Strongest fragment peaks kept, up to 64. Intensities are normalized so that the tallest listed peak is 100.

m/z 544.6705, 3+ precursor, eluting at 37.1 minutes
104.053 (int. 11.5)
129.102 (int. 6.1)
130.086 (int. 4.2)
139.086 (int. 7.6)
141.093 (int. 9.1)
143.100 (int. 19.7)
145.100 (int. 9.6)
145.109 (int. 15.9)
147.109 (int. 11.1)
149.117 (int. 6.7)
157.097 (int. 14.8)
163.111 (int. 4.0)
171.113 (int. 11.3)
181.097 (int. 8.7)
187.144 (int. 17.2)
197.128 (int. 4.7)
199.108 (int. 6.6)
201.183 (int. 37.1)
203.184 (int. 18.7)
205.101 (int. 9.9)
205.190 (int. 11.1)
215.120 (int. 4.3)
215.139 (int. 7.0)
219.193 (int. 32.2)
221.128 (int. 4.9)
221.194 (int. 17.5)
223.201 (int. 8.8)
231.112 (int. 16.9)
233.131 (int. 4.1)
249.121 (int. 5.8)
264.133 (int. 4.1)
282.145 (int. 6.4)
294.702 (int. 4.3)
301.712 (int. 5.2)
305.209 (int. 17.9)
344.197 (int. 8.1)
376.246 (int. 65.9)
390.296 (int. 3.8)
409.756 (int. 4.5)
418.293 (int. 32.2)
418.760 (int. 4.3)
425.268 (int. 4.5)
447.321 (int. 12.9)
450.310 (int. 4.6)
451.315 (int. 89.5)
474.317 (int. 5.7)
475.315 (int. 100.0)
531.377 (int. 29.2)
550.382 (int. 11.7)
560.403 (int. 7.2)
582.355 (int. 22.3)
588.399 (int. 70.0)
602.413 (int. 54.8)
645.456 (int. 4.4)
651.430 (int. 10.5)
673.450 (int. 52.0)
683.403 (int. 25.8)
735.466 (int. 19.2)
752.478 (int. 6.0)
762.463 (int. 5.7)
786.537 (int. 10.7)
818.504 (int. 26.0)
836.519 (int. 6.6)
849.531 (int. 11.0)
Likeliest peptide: (+304.21)-AVIFTITMK(+304.21)
ID confidence: 0.99
Mods: an iTRAQ 8-plex tag on the N-terminus and an iTRAQ 8-plex tag on K9
Monoisotopic mass: 1630.9942 Da
Explained intensity: 49%
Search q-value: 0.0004
Protein: Trigger factor (tig, B0JL93)
Position in protein: 240-248
Taxon: Microcystis aeruginosa
Observed mass: 1630.990 Da
Order taken from the database: none
Fragment ions:
- y(1), 451.315
- y(2), 582.355
- y(3), 683.403
- b(1), 376.246
- b(2), 475.315
- b(3), 588.399
- b(4), 735.466
- b(5), 836.519
- b(5)-H2O, 818.504
- a(2), 447.321
- a(3), 560.403
- int. TI-CO, 187.144
- int. TI-H2O, 197.128
- int. TI, 215.139
- int. FT-CO, 221.128
- int. FT-H2O, 231.112
- int. FT, 249.121
- imm. M, 104.053
- tag ion, 305.209

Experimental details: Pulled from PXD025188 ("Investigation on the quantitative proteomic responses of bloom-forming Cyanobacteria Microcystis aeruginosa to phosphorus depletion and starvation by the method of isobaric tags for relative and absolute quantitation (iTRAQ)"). Organism: Microcystis aeruginosa. Sample conditions: strain: FACHB-905; material: cells; medium: BG-11 with varied phosphorus; time: 7 days; mixed conditions: phosphorus 5.4 mg/L (2 replicates), 0.054 mg/L (3 replicates), 0 mg/L (3 replicates); fraction: SCX fraction 5. The digestion used trypsin. MS2 spectra: HCD, acquired on Q Exactive HF.